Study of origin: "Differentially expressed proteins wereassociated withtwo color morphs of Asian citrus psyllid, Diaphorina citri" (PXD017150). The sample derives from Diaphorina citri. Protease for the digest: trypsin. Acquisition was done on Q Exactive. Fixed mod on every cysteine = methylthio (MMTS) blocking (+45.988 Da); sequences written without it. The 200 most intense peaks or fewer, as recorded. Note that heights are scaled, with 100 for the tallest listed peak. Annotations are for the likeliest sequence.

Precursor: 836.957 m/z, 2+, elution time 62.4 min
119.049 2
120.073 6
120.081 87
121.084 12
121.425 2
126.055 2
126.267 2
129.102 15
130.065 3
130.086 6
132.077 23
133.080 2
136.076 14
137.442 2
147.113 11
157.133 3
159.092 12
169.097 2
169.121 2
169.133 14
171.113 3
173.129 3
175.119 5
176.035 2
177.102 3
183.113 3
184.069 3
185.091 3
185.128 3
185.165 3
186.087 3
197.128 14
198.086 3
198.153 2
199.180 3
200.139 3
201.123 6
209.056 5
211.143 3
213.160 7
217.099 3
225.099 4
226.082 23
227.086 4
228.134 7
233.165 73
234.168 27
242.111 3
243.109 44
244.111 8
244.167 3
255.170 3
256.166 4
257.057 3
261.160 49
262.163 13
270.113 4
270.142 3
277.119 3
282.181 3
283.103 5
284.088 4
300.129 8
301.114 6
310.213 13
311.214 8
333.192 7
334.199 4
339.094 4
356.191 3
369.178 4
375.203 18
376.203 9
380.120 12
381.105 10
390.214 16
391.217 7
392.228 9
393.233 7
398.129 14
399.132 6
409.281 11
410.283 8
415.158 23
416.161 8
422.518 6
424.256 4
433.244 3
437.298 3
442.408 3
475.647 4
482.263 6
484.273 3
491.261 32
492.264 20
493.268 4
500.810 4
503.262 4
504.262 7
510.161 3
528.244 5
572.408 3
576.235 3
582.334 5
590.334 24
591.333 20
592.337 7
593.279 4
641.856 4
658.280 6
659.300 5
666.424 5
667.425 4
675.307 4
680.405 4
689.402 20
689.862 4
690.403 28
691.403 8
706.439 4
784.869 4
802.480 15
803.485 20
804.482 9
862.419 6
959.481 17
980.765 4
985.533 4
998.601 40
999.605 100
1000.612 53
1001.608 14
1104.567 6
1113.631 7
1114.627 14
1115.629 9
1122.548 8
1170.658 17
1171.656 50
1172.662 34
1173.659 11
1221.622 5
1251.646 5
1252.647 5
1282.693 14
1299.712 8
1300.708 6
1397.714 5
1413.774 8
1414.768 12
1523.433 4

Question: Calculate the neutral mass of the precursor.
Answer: 1671.899 Da, from (m/z − 1.00728) × 2.

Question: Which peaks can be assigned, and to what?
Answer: y1 +K 147.113, y2 +W 333.192, y3 +G 390.214, y4 +T 491.261, y5 +V 590.334, y6 +V 689.402, y7 +I 802.480, y9 +PV 998.601, y10 +D 1113.631, y11 +G 1170.658, b2 +FL 261.160, b3 +N 375.203, b4 +Q 503.262, b6 +GD 675.307, y1-H2O 129.102, y1-NH3 130.086, b6-NH3 658.280, a2 233.165, int. NQG 300.129, int. QGD 301.114, int. PVI 310.213, int. LNQ 356.191, int. GDPV 369.178, int. PVIV 409.281, int. NQGD 415.158, imm. F 120.081, imm. W 159.092, imm. F isotope 121.084, a2 isotope 234.168, b2 isotope 262.163, y2 isotope 334.199, b3 isotope 376.203, y3 isotope 391.217, int. NQGD isotope 416.161, y4 isotope 492.264, y4 2nd isotope 493.268

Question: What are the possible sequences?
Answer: FLNQGDPVIVVTGWK
How sure: confident, 99%

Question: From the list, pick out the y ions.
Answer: y1, y2, y3, y4, y5, y6, y7, y9, y10 and y11.

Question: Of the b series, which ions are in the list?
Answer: b2, b3, b4 and b6.